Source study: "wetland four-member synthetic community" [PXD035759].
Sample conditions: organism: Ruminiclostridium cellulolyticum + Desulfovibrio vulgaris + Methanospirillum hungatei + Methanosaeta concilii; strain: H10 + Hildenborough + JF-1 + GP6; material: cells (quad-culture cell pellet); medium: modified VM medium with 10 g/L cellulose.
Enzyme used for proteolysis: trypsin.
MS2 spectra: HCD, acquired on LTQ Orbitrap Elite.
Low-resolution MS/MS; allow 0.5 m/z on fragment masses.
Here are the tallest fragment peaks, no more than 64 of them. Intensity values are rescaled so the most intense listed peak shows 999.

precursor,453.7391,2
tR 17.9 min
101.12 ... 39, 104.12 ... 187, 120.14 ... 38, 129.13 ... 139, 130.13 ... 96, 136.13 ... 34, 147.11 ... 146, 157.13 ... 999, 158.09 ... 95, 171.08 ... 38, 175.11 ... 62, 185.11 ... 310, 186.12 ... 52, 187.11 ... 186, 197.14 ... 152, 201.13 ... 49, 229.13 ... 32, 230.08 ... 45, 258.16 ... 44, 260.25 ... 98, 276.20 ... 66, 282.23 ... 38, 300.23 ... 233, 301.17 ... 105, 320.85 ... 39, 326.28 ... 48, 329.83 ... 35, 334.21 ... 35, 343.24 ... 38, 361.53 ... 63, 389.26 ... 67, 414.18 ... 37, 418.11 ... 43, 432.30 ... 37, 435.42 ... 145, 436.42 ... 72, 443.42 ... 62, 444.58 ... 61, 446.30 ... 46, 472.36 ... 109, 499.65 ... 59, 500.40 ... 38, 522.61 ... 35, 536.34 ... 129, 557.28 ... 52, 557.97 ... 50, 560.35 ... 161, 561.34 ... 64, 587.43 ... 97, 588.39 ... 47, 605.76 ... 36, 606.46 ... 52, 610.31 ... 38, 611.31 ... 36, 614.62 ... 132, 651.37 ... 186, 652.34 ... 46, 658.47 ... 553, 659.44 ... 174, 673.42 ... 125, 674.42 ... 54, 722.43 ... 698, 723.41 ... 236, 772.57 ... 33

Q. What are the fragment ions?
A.
175.11	y1 +R
276.20	y2 +T
389.26	y3 +L
536.34	y4 +M[Oxidation]
651.37	y5 +D
722.43	y6 +A
185.11	b2 +AI
258.16	y2-H2O
157.13	a2
652.34	y5 M+1
723.41	y6 M+1

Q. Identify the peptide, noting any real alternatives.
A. AIADM[Oxidation]LTR, secure, 99%

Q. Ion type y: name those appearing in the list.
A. y1, y2, y3, y4, y5 and y6.

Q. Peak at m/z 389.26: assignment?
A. m/z 389.26 is assigned as y3, that is, the last 3 residues (LTR), charge 1+.

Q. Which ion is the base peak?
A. m/z 157.13 is identified as a2, representing the first 2 residues (AI), charge 1+, minus CO.

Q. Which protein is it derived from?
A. Small ribosomal subunit protein uS8 (rpsH, B8I7Z3, Ruminiclostridium cellulolyticum), residues 6 to 13.